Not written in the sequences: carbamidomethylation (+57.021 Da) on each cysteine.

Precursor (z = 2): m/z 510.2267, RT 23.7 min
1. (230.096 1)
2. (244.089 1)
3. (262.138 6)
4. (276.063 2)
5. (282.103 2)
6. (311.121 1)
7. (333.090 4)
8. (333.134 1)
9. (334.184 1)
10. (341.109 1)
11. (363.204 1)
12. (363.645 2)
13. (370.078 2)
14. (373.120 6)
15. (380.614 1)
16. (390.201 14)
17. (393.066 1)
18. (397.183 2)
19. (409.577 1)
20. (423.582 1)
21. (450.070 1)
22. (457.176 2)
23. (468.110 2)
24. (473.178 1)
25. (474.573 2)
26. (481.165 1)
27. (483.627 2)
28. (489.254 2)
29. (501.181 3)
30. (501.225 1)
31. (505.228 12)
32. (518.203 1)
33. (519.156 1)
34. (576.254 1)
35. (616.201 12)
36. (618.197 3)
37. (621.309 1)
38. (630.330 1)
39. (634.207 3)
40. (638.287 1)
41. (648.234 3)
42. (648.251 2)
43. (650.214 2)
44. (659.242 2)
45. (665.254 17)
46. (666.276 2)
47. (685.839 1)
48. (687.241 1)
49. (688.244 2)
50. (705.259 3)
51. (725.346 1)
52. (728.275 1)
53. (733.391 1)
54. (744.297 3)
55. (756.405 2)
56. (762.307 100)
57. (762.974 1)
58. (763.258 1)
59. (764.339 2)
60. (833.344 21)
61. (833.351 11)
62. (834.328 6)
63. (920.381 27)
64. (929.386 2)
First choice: VSAPCDGADK
Reliability: 99%
Modifications: only the fixed ones; Molecular formula: C40H66N12O17S; Theoretical neutral mass: 1018.4390 Da; Error: -0.1 ppm; Share of listed intensity explained: 71%; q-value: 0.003; From protein: Glyceraldehyde 3-phosphate dehydrogenase (CCNA_03358, A0A0H3CEP3); Residues: 121-130; Protein's organism: Caulobacter vibrioides; Precursor neutral mass: 1018.439 Da; Peptide ends: one end was not made by the enzyme; Order not fixed by the main ion series: G7-A8, D9-K10
Annotation: 262.138 = y2; 276.063 = int. CD; 333.090 = int. CDG; 333.134 = y6++; 373.120 = int. PCD; 390.201 = y4; 501.225 = precursor-H2O++; 505.228 = y5; 616.201 = int. PCDGAD; 648.234 = y6-NH3; 665.254 = y6; 744.297 = y7-H2O; 762.307 = y7; 833.344 = y8; 920.381 = y9

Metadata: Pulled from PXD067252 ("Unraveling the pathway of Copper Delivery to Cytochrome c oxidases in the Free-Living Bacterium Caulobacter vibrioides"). The analysed material came from Caulobacter vibrioides NA1000. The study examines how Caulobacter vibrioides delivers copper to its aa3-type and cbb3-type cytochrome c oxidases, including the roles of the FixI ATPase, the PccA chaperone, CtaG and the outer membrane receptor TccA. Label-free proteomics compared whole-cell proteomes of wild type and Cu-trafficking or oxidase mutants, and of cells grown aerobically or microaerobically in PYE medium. The sample: strain: NA1000; material: whole cells. The digestion used trypsin. Tandem mass spectra were obtained on timsTOF Pro.